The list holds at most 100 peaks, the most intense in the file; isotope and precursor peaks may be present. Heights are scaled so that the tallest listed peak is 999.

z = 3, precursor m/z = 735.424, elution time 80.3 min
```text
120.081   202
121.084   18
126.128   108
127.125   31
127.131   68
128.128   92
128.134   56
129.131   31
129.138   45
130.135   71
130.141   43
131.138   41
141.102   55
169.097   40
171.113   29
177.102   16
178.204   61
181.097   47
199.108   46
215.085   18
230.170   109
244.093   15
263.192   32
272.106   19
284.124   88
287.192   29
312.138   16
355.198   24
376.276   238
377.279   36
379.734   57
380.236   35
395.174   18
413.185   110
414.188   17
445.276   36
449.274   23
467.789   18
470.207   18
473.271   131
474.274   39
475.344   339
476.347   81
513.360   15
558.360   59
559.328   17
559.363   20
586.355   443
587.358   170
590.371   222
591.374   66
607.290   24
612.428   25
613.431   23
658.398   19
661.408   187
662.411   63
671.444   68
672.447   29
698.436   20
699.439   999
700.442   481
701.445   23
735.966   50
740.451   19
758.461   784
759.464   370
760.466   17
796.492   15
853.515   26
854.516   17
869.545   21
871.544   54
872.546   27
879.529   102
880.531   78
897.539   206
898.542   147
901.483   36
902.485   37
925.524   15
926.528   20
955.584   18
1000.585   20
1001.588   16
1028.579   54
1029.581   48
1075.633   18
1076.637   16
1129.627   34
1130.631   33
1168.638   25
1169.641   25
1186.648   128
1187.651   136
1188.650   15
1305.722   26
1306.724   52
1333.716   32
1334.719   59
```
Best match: (tmt)-GWLLPTMTGFLPADVK(tmt), probability 0.99
Modified residues: a TMT 6/10/11-plex tag on the N-terminus and a TMT 6/10/11-plex tag on K16; Molecular formula: C99[13C]8H168N20[15N]2O25S; Share of listed intensity explained: 90%; Bonds covered: 15 of 15; From protein: Carboxylesterase 1F (Ces1f, Q91WU0); Residues: 355-370; Species: Mus musculus; Peptide ends: one end was not made by the enzyme; Order not shown by the fragments: none
Ions assigned:
- F immonium, 120.081
- F immonium isotope, 121.084
- reporter, 126.128
- reporter, 127.125
- reporter, 127.131
- reporter, 128.128
- reporter, 128.134
- reporter, 129.131
- reporter, 129.138
- reporter, 130.135
- reporter, 130.141
- reporter, 131.138
- internal PA-CO, 141.102
- internal PA, 169.097
- internal PT-CO, 171.113
- internal PT-H2O, 181.097
- internal PT, 199.108
- cleaved tag, 230.170
- internal PAD, 284.124
- b1, 287.192
- y1, 376.276
- y1 isotope, 377.279
- y5^2+, 379.734
- y5^2+ isotope, 380.236
- a2, 445.276
- b2, 473.271
- b2 isotope, 474.274
- y2, 475.344
- y2 isotope, 476.347
- a3, 558.360
- a3 isotope, 559.363
- b3, 586.355
- b3 isotope, 587.358
- y3, 590.371
- y3 isotope, 591.374
- y4, 661.408
- y4 isotope, 662.411
- a4, 671.444
- a4 isotope, 672.447
- b4, 699.439
- b4 isotope, 700.442
- b4 2nd isotope, 701.445
- y5-H2O, 740.451
- y5, 758.461
- y5 isotope, 759.464
- y5 2nd isotope, 760.466
- b5, 796.492
- a6, 869.545
- y6, 871.544
- y6 isotope, 872.546
- b6-H2O, 879.529
- b6-H2O isotope, 880.531
- b6, 897.539
- b6 isotope, 898.542
- a7, 1000.585
- a7 isotope, 1001.588
- b7, 1028.579
- b7 isotope, 1029.581
- y8, 1075.633
- y8 isotope, 1076.637
- b8, 1129.627
- b8 isotope, 1130.631
- b9-H2O, 1168.638
- b9-H2O isotope, 1169.641
- b9, 1186.648
- b9 isotope, 1187.651
- b9 2nd isotope, 1188.650
- a10, 1305.722
- b10, 1333.716

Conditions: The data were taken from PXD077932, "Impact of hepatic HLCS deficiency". The sample is from Mus musculus. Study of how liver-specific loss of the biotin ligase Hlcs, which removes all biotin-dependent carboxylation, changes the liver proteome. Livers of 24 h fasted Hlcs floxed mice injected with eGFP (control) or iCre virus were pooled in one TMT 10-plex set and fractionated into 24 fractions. Sample conditions: run type: fraction series; material: liver; genotype: Hlcs floxed; time: 24 h fasted; tmt mix: eGFP-injected control and iCre-injected Hlcs liver knockout; fraction: 24. Digest: trypsin. Tandem mass spectra were obtained on Orbitrap Fusion Lumos by means of HCD fragmentation.